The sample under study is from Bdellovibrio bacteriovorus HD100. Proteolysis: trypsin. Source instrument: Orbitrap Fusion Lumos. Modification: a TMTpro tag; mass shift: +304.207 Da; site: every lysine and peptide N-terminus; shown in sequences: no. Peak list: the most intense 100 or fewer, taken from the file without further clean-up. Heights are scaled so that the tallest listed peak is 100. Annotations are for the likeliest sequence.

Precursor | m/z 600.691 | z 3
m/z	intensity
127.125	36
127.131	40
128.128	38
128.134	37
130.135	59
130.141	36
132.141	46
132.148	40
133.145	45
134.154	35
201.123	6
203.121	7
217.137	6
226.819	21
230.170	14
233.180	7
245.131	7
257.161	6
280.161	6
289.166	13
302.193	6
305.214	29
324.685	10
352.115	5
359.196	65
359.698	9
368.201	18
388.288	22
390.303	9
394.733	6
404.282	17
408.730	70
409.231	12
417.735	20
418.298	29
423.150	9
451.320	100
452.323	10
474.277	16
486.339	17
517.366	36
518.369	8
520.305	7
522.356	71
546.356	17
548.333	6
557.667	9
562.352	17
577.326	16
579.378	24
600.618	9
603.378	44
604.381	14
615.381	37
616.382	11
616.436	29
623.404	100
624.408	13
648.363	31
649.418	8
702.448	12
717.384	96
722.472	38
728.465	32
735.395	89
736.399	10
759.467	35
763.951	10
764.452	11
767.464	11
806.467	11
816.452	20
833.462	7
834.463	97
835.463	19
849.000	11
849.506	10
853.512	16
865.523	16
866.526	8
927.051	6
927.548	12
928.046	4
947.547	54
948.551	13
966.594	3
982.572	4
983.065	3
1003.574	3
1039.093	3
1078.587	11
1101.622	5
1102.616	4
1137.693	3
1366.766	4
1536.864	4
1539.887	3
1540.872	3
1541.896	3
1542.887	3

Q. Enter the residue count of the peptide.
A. 12 residues long.

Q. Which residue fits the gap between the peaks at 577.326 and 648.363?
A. For a gap of 71.037, the match is alanine (A), with residue mass 71.037.

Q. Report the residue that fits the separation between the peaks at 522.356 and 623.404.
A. The match is threonine (T): gap 101.048, residue mass 101.048.

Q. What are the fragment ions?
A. y1 +K (451.320) | y2 +A (522.356) | y3 +T (623.404) | y4 +V (722.472) | y5 +M (853.512) | y6 +L (966.594) | b2 +NT (520.305) | b3 +G (577.326) | b4 +A (648.363) | b5 +S (735.395) | b6 +V (834.463) | b7 +L (947.547) | b8 +M (1078.587) | b5-H2O (717.384) | b6-H2O (816.452) | a6 (806.467) | VT internal (201.123) | LM-CO internal (217.137) | LM internal (245.131) | tag ion (305.214) | reporter (127.125) | reporter (127.131) | reporter (128.128) | reporter (128.134) | reporter (130.135) | reporter (130.141) | reporter (132.141) | reporter (132.148) | reporter (133.145) | reporter (134.154) | y1 iso1 (452.323) | y3 iso1 (624.408) | b5 iso1 (736.399) | b6 iso1 (835.463) | b7 iso1 (948.551)

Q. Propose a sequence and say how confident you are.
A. {"NTGASVLMVTAK": "near certain, 99%"}
Likely also present: LQGVGINDKHIEVIVR, 4+, precursor 600.37. Ions: y4 (486.339) | b2 (546.356) | b3 (603.378) | y5 (615.381) | b4 (702.448) | y6 (728.465) | b5 (759.467) | y7 (865.523) | b8 (1101.622)